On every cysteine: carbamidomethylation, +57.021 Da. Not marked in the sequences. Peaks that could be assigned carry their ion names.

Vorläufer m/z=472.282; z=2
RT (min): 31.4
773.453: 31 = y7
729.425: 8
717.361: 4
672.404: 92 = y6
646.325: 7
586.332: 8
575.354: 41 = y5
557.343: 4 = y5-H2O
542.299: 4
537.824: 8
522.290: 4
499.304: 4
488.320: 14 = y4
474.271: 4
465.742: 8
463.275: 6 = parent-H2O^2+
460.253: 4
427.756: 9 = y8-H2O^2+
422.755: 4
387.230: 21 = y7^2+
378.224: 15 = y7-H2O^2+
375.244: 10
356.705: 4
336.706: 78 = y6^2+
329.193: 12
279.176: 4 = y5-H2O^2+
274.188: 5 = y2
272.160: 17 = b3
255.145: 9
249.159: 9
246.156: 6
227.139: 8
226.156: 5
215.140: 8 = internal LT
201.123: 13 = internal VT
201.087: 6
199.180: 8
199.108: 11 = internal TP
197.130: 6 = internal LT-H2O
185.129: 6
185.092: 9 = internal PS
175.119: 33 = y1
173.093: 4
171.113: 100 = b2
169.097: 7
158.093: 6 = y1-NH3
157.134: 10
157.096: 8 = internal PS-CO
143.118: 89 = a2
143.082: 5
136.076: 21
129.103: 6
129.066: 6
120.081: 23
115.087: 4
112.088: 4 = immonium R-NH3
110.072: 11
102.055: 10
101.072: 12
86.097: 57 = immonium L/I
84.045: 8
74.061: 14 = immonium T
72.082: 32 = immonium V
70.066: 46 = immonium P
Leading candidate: AVTPSLTVR, very strong
PTMs: none
Calculated monoisotopic mass: 942.5498 Da
Share of listed intensity explained: 74%
Backbone bonds with an ion: 6 of 8
Protein: ABC transporter, nucleotide binding/ATPase protein (FRAAL3827, Q0RJ43)
Position in protein: 69-77
Protein's organism: Frankia alni
Neutral mass: 942.549 Da
Residues whose order the peaks leave open: A1-V2, L6-T7

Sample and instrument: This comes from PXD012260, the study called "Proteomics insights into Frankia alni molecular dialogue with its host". The specimen is from Frankia alni ACN14a. Proteolysis: trypsin. Acquired on Q Exactive.